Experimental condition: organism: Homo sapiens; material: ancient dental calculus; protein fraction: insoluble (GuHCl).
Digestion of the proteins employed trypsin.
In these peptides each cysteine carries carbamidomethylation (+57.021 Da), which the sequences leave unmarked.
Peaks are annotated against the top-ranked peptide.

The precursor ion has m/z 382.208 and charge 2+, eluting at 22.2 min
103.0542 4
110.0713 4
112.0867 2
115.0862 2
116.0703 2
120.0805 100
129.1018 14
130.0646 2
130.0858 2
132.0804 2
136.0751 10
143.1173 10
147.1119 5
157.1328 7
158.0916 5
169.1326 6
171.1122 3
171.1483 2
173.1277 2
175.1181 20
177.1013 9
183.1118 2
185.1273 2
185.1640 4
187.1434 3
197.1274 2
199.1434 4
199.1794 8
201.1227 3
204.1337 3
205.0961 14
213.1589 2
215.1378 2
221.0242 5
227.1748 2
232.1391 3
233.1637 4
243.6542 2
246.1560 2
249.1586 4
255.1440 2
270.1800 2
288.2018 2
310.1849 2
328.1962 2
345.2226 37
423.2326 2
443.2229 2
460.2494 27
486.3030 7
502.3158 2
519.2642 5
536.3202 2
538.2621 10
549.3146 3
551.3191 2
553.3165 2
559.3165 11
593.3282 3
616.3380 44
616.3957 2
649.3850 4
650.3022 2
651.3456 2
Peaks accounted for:
y1 +R	175.1181
y2 +I	288.2018
y3 +G	345.2226
y4 +N[Deamidated]	460.2494
y5 +V	559.3165
y6 +G	616.3380
b2 +FG	205.0961
y1-NH3	158.0916
y3-NH3	328.1962
y4-NH3	443.2229
a2	177.1013
int GI-CO	143.1173
int GI	171.1122
Imm-R-NH3	112.0867
Imm-F	120.0805
Peptide matches:
1. FGVN[Deamidated]GIR, 99%
Molecular formula: C34H54N10O10
Monoisotopic mass: 762.4024 Da
Measured neutral mass: 762.401 Da
Order not fixed by the main ion series: none